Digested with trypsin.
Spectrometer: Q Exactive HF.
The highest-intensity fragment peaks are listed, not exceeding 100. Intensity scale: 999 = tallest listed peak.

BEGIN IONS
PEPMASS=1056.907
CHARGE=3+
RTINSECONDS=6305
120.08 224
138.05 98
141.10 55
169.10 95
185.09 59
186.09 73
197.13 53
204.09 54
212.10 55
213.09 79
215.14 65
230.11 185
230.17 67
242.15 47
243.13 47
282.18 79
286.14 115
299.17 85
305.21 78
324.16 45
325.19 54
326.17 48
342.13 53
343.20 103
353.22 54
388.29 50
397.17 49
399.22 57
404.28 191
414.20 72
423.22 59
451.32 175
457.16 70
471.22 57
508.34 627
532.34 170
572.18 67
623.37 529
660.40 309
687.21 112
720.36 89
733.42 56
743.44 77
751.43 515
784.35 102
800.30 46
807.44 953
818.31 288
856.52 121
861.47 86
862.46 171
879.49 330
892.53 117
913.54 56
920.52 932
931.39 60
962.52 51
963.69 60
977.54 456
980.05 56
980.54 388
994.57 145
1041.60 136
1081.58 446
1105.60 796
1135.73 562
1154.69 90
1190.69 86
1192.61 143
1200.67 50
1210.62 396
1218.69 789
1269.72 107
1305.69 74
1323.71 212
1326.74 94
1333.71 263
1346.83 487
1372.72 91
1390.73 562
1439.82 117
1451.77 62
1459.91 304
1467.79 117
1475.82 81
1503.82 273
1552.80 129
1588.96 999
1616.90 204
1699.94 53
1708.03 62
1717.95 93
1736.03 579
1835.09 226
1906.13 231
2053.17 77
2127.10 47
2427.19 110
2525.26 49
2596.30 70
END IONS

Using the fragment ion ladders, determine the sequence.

For the precursor at m/z 1056.907 in charge state 3+, the neutral mass is 3167.699 Da.

y ions in order from the C-terminus, measured from water plus a proton (19.018):
y1 451.32: +432.30 = K(+304.21)
y2 508.34: +57.02 = G
y3 623.37: +115.03 = a mass that would fit D
y4 751.43: +128.06 = Q
y5 879.49: +128.06 = Q
y6 980.54: +101.05 = T
y7 1081.58: +101.04 = T
y8 1210.62: +129.04 = E
y9 1323.71: +113.09 = L/I
y10 1451.77: +128.06 = Q
From the final y ion to the whole peptide (MH+): 1716.94 = a gap, not read here

b series, N-terminal end first, starting from the mass of a proton (1.007):
b1 404.28: +403.27 = V with the terminal +304.21
b2 532.34: +128.06 = Q
b3 660.40: +128.06 = Q
b4 807.44: +147.04 = M(+15.99)
b5 920.52: +113.08 = L/I
b6 977.54: +57.02 = G
b7 1105.60: +128.06 = Q
b8 1218.69: +113.09 = L/I
b9 1333.71: +115.02 = D
b10 1390.73: +57.02 = G
b11 1503.82: +113.09 = L/I
b12 1616.90: +113.08 = L/I
b13 1717.95: +101.05 = T

Sequence with mass gaps: (tmtpro)-VQQM(ox)LGQLDGLLTQLETTQQ{115.03}GK(tmtpro). L stands for leucine or isoleucine, which have the same mass.

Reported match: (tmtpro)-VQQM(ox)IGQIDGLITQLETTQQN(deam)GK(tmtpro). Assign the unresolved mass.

N(deam) weighs 115.027, for the gap of 115.03.
The whole peptide comes to 3167.699 Da, against 3167.699 measured.

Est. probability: 0.99
Assignments: y1+ at 451.32, y2+ at 508.34, y3+ at 623.37, y4+ at 751.43, y5+ at 879.49, y6+ at 980.54, y7+ at 1081.58, y8+ at 1210.62, y9+ at 1323.71, y10+ at 1451.77, b1+ at 404.28, b2+ at 532.34, b3+ at 660.40, b4+ at 807.44, b5+ at 920.52, b6+ at 977.54, b7+ at 1105.60, b8+ at 1218.69, b9+ at 1333.71, b10+ at 1390.73, b11+ at 1503.82, b12+ at 1616.90, b13+ at 1717.95, y4-H2O+ at 733.42, y5-NH3+ at 862.46, y6-H2O+ at 962.52, y8-H2O+ at 1192.61, y9-H2O+ at 1305.69, b4-CH4SO+ at 743.44, b5-CH4SO+ at 856.52, b6-CH4SO+ at 913.54, b7-CH4SO+ at 1041.60, b8-CH4SO+ at 1154.69, b8-H2O+ at 1200.67, b9-CH4SO+ at 1269.72, b10-CH4SO+ at 1326.74, b10-H2O+ at 1372.72, b11-CH4SO+ at 1439.82, b13-H2O+ at 1699.94, a5+ at 892.53, a8+ at 1190.69, a11+ at 1475.82, internal GQ at 186.09, internal IT-H2O at 197.13, internal TQ-H2O at 212.10, internal IT at 215.14, internal TQ at 230.11, internal QI at 242.15, internal LE at 243.13, internal IDG at 286.14, internal IGQ at 299.17, internal ITQ-H2O at 325.19, internal ITQ at 343.20, internal IDGL at 399.22, internal GQID at 414.20, whole tag at 305.21